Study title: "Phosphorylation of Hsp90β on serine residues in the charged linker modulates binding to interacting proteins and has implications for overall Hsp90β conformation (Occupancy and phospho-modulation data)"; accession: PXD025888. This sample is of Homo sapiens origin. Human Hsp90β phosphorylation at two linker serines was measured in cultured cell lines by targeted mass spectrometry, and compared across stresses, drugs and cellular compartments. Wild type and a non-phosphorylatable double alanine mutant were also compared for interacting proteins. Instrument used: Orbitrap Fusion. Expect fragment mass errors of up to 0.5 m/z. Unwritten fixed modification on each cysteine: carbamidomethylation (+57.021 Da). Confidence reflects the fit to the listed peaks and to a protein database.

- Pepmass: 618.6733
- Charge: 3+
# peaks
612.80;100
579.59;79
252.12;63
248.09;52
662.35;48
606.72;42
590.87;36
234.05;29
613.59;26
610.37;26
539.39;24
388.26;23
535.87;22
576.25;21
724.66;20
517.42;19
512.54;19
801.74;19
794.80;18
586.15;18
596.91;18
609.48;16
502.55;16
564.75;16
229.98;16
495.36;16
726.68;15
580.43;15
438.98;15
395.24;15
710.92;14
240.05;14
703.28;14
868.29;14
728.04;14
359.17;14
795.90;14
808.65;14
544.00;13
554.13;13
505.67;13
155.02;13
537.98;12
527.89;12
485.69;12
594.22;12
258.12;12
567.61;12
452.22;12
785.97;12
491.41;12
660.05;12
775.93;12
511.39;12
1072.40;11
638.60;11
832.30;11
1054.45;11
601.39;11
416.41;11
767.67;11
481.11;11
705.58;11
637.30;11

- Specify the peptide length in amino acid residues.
  A total of 14 residues.

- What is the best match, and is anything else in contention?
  {"EK(+8.01)EK(+8.01)PK(+8.01)EEEWEK(+8.01)PK(+8.01)": "99%"}

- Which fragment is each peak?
  155.02 is y1, 252.12 is y2, 388.26 is y3, 517.42 is y4, 703.28 is y5, 832.30 is y6, 662.35 is y10++, 794.80 is y12++, 395.24 is b3, 576.25 is b9++, 248.09 is b2-H2O, 610.37 is b5-H2O, 612.80 is prec-H2O+++

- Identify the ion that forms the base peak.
  m/z 612.80 = prec-H2O+++; the whole peptide after loss of water.

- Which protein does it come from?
  Serrate RNA effector molecule homolog (SRRT, Q9BXP5), residues 392 to 405.

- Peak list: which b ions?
  b3 and b9.